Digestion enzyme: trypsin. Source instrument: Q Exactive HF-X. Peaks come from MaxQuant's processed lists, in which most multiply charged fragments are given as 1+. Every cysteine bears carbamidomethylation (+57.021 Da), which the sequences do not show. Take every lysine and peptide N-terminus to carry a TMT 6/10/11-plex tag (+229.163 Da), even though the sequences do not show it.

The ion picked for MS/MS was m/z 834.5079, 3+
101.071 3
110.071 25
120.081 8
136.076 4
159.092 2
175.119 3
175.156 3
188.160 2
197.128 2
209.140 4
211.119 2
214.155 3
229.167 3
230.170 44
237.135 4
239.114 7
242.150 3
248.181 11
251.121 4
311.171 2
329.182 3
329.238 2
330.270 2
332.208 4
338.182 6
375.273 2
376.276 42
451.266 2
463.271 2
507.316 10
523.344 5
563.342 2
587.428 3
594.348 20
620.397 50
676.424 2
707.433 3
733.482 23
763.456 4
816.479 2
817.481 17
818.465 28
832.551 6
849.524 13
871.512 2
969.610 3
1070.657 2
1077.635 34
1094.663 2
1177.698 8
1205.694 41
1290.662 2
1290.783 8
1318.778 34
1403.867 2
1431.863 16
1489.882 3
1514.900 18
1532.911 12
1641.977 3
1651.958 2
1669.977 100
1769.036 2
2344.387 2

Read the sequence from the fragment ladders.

Precursor (3+) at m/z 834.5079: neutral mass 2500.502 Da.

We read the y series from the C-terminus, starting from water plus a proton (19.018):
y1 376.276: +357.258 = K(+229.16)
y2 523.344: +147.068 = F
y3 620.397: +97.053 = P
y4 733.482: +113.085 = L/I
y5 832.551: +99.069 = V
y6 969.610: +137.059 = H
y7 1070.657: +101.047 = T
Beyond the last y ion, up to the whole peptide (MH+): 1430.85 = a gap of unknown composition

With a proton (1.007) as the starting point, the b ladder from the N-terminus reads:
b1 587.428: +586.421 = K(+229.16) with the terminal +229.16
b3 849.524: +262.096 = a gap, perhaps D + F, or M + M
b5 1077.635: +228.111 = a gap, perhaps D + L/I, or E + V, or M + P
b6 1205.694: +128.059 = Q
b7 1318.778: +113.084 = L/I
b8 1431.863: +113.085 = L/I
b9 1532.911: +101.048 = T
b10 1669.977: +137.066 = H
b11 1769.036: +99.059 = V

Result: K<gap 262.096><gap 228.111>QLLTHVLPFK, incomplete where a mass is shown. Leu and Ile weigh the same, so both are written L.

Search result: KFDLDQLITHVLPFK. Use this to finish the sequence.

Gap 262.096 -> FD (262.095)
Gap 228.111 -> LD (228.111)
Its calculated mass is 2500.503 Da, and the precursor gives 2500.502.

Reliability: near certain, 99%
Peak identities: 1669.98 -> b10, 620.40 -> y3, 230.17 -> cleaved tag, 376.28 -> y1, 1205.69 -> b6, 1077.64 -> b5, 1318.78 -> b7, 110.07 -> immonium H, 733.48 -> y4, 594.35 -> b6-H2O^2+, 1514.90 -> b9-H2O, 1431.86 -> b8, 849.52 -> b3, 1532.91 -> b9, 1290.78 -> a7, 120.08 -> immonium F, 1177.70 -> a6, 239.11 -> internal TH, 338.18 -> internal THV, 832.55 -> y5, 523.34 -> y2, 209.14 -> internal HV-CO, 237.14 -> internal HV, 707.43 -> b8-H2O^2+, 242.15 -> internal QL, 1641.98 -> a10, 587.43 -> b1, 101.07 -> immonium Q, 969.61 -> y6, 214.16 -> internal QL-CO, 1070.66 -> y7, 1403.87 -> a8, 211.12 -> internal TH-CO, 1651.96 -> b10-H2O, 451.27 -> internal ITHV, 1769.04 -> b11